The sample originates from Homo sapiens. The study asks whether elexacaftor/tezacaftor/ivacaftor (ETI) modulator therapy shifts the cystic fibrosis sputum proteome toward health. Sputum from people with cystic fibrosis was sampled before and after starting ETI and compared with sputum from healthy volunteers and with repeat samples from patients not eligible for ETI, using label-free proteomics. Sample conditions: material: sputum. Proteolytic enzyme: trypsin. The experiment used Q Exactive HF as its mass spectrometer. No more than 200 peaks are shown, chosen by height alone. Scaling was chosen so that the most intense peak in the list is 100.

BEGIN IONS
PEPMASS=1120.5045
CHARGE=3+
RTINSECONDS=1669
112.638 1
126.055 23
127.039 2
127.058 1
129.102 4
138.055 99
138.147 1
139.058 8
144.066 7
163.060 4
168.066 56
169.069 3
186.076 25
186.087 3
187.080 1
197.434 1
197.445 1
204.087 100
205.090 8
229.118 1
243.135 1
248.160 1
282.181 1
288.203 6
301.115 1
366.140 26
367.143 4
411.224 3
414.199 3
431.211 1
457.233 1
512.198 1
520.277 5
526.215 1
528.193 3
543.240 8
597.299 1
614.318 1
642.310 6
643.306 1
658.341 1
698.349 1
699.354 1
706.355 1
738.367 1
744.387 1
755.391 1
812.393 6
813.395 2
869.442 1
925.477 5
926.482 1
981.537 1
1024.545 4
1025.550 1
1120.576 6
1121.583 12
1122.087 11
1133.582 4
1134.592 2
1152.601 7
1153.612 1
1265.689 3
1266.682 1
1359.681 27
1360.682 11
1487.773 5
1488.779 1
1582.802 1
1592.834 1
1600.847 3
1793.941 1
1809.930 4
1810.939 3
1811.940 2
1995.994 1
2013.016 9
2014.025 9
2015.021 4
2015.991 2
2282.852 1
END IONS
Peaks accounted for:
248.160 y2
411.224 y3
597.299 y4
698.349 y5
812.393 y6
925.477 y7
1024.545 y8
1152.601 y9
1265.689 y10
129.102 y1-18
138.055 HexNAc fragment
144.066 HexNAc fragment
168.066 HexNAc-2H2O
186.076 HexNAc-H2O
204.087 HexNAc
366.140 HexHexNAc
512.198 HexHexNAcFuc
528.193 Hex2HexNAc
1809.930 Y0
2013.016 Y1
431.211 internal DTTL
139.058 HexNAc fragment iso1
169.069 HexNAc-2H2O iso1
187.080 HexNAc-H2O iso1
205.090 HexNAc iso1
367.143 HexHexNAc iso1
699.354 y5 iso1
813.395 y6 iso1
926.482 y7 iso1
1025.550 y8 iso1
1153.612 y9 iso1
1266.682 y10 iso1
1810.939 Y0 iso1
1811.940 Y0 iso2
2014.025 Y1 iso1
2015.021 Y1 iso2
ID: LNDTTLQVLNTWYTK, glycosylated (about 1550 Da of glycan, composition uncertain)
Posterior probability: 0.90
Other contenders: none